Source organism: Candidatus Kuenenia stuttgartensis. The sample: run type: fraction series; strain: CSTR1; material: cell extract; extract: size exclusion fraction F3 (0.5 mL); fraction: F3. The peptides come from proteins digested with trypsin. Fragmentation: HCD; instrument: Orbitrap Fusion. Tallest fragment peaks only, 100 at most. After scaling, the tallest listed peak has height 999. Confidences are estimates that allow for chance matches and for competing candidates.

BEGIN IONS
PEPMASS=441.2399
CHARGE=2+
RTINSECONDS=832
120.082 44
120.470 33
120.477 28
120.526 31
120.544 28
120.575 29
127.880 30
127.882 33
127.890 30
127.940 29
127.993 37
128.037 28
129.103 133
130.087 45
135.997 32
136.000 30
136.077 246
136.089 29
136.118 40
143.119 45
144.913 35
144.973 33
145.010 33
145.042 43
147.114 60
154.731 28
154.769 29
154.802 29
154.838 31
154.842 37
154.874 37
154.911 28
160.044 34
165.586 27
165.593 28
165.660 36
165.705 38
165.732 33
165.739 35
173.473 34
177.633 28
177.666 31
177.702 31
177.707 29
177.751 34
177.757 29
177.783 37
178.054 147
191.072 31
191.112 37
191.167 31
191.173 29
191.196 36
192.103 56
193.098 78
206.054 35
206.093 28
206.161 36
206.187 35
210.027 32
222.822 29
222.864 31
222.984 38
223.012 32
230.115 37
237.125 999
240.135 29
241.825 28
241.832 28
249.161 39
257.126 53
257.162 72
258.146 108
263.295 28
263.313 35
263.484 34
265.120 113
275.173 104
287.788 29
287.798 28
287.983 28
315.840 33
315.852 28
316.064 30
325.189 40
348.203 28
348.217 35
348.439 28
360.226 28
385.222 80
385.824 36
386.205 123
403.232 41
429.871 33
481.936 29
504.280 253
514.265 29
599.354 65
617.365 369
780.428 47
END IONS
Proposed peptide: TYLTQQK (more likely than not); or TYLTQAGK (less likely)
Neutral mass: 880.465 Da
Matched peaks (first sequence):
| m/z | ion |
|---|---|
| 147.114 | y(1) |
| 275.173 | y(2) |
| 403.232 | y(3) |
| 504.280 | y(4) |
| 617.365 | y(5) |
| 780.428 | y(6) |
| 265.120 | b(2) |
| 129.103 | y(1)-H2O |
| 130.087 | y(1)-NH3 |
| 257.162 | y(2)-H2O |
| 258.146 | y(2)-NH3 |
| 385.222 | y(3)-H2O |
| 386.205 | y(3)-NH3 |
| 599.354 | y(5)-H2O |
| 237.125 | a(2) |
| 230.115 | TQ internal |
| 257.126 | QQ internal |
| 136.077 | imm. Y |